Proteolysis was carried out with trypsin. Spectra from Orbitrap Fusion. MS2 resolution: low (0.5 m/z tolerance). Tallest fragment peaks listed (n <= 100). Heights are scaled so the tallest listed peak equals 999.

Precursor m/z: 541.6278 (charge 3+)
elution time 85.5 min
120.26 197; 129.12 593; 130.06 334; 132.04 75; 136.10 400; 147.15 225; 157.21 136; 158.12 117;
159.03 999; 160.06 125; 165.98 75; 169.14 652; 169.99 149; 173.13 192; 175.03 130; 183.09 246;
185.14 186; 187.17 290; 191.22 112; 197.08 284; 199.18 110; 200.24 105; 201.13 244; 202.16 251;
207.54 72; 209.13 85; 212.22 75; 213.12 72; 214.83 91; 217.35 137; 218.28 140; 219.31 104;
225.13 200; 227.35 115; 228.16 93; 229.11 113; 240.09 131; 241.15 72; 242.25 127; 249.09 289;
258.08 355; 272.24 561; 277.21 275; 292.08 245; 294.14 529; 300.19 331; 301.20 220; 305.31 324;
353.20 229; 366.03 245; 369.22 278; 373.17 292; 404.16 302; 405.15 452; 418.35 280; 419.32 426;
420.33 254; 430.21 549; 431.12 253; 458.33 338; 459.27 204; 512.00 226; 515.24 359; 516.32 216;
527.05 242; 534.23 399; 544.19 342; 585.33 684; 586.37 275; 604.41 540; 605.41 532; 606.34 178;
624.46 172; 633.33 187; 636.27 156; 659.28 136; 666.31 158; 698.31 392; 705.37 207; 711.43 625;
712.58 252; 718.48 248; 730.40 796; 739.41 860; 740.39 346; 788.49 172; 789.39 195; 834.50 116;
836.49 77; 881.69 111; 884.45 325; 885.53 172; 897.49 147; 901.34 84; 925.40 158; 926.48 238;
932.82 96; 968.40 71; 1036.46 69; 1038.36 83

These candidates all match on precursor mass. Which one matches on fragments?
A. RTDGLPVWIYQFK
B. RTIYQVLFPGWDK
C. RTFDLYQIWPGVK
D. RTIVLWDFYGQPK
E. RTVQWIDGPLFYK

Answer: A
Matched ions (b and y): 14 for A, 6 for B, 8 for C, 8 for D and 7 for E.

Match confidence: 99%
Interpreted peaks: [(147.15, "y1"), (294.14, "y2"), (585.33, "y4"), (698.31, "y5"), (884.45, "y6"), (258.08, "b2"), (373.17, "b3"), (187.17, "b3++"), (430.21, "b4"), (272.24, "b5++"), (739.41, "b7"), (925.40, "b8"), (404.16, "y3-H2O"), (240.09, "b2-H2O"), (129.12, "a1 or y1-H2O"), (136.10, "immonium Y"), (159.03, "immonium W"), (586.37, "y4 13C"), (740.39, "b7 13C"), (885.53, "y6 13C")]